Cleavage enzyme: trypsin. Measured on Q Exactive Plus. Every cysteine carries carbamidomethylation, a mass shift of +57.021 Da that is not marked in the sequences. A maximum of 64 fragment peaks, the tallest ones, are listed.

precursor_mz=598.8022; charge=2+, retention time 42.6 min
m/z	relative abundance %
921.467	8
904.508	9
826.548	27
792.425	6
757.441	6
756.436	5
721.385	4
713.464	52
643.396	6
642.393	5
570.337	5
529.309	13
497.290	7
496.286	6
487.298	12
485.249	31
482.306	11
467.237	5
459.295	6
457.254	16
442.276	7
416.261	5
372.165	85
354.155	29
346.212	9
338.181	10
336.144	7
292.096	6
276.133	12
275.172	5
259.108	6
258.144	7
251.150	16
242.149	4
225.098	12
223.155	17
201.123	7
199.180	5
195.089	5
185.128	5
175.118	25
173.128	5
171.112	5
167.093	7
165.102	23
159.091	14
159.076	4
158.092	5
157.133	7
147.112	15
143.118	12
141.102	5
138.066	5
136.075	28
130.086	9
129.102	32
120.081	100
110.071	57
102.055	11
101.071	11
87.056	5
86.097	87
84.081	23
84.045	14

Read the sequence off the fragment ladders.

Neutral precursor mass: 1195.590 Da, from m/z 598.8022 at charge 2+.

y series, reading in from the C-terminus, initial value water plus a proton (19.018):
y1 147.112: +128.094 = K
y2 275.172: +128.060 = Q
y3 346.212: +71.040 = A
y4 459.295: +113.083 = L/I
y6 721.385: +262.090 = a gap consistent with D + F, or M + M
y7 792.425: +71.040 = A
y8 921.467: +129.042 = E
Remaining mass between the last y ion and MH+: 275.13 = a gap consistent with F + Q, or K + M(+15.99)

Reading, N- to C-terminus: {275.13}EA{262.090}LAQK (unresolved stretches are given as masses). Each L may be isoleucine.

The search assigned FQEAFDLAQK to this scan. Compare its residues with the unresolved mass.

- FQ: calculated 275.127, observed 275.13
- FD: calculated 262.095, observed 262.090
The peptide's calculated mass is 1195.587 Da.

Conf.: high, 99%
Annotated peaks: 147.112 -> y1 | 275.172 -> y2 | 346.212 -> y3 | 459.295 -> y4 | 721.385 -> y6 | 792.425 -> y7 | 921.467 -> y8 | 276.133 -> b2 | 129.102 -> y1-H2O | 130.086 -> y1-NH3 | 258.144 -> y2-NH3 | 259.108 -> b2-NH3 | 84.045 -> imm E-H2O | 84.081 -> imm K-NH3 | 86.097 -> imm L/I | 101.071 -> imm Q | 102.055 -> imm E | 120.081 -> imm F
Likely co-fragmented peptide: FSHILIAGLAR [z=2] - 175.118 -> y1 | 372.165 -> b3 | 416.261 -> y4 | 485.249 -> b4 | 487.298 -> y5 | 713.464 -> y7 | 826.548 -> y8